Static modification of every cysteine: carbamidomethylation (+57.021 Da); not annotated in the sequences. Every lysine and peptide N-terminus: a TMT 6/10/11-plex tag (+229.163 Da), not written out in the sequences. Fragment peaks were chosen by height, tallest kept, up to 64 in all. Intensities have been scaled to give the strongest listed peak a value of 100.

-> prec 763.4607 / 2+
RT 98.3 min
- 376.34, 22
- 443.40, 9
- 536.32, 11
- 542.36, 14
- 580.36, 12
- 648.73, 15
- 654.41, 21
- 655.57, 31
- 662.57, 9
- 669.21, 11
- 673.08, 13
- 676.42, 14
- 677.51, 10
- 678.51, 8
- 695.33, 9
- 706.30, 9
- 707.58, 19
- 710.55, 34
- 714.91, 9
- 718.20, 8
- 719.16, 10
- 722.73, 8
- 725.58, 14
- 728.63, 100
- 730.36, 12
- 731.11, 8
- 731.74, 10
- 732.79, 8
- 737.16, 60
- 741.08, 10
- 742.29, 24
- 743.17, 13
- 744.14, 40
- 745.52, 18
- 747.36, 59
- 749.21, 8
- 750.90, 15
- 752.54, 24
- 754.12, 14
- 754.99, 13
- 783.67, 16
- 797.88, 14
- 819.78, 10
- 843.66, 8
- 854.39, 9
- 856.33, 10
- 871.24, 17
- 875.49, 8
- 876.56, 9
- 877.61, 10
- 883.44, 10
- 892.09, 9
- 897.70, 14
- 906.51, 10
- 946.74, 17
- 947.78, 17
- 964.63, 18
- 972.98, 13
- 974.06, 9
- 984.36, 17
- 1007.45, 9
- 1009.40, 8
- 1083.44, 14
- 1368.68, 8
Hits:
  NVVLQYGFK [99%]
Elemental formula: C67[13C]8H118N14[15N]2O17; Calculated monoisotopic mass: 1524.9070 Da; Precursor error: -0.1 ppm; Cleavages seen: 6 of 8; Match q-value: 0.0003
Marked peaks: y1 (376.34), b2 (443.40), b3 (542.36), y3 (580.36), b4 (655.57), b5 (783.67), b6 (946.74)

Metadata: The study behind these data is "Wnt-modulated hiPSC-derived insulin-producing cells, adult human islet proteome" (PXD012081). The sample was obtained from Homo sapiens. Sample details: run type: fraction series; material: hiPSC-derived pancreatic endocrine cells and adult pancreatic islets (mixed in TMT pool); extract: basic pH reversed-phase peptide fraction. The protein sample was treated with trypsin for digestion. Acquisition: CID on Orbitrap Fusion. MS2 resolution: low (0.5 m/z tolerance).